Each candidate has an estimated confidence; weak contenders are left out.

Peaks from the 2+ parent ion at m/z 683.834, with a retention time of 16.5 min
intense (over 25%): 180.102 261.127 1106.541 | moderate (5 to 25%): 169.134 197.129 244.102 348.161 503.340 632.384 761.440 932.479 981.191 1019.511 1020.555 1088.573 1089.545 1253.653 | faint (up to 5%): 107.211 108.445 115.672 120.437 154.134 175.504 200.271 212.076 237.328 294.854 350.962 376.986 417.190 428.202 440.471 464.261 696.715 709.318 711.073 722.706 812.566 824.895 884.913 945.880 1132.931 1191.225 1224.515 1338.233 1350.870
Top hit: LM(ox)SSGNEESLRK
Estimated confidence: 0.90
PTMs: oxidation on M2; Elemental formula: C54H95N17O22S; Monoisotopic mass: 1365.6558 Da; Matched intensity: 45%; Organism: Homo sapiens; Residues whose order the peaks leave open: L1-M2, G5-K12
Fragment annotation: b2-CH4SO (197.13) | b2 (261.13) | b3 (348.16) | y8 (932.48) | y9 (1019.51) | y10 (1106.54)

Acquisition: Species sampled: Homo sapiens. The digest was prepared with trypsin. Frag. method: HCD.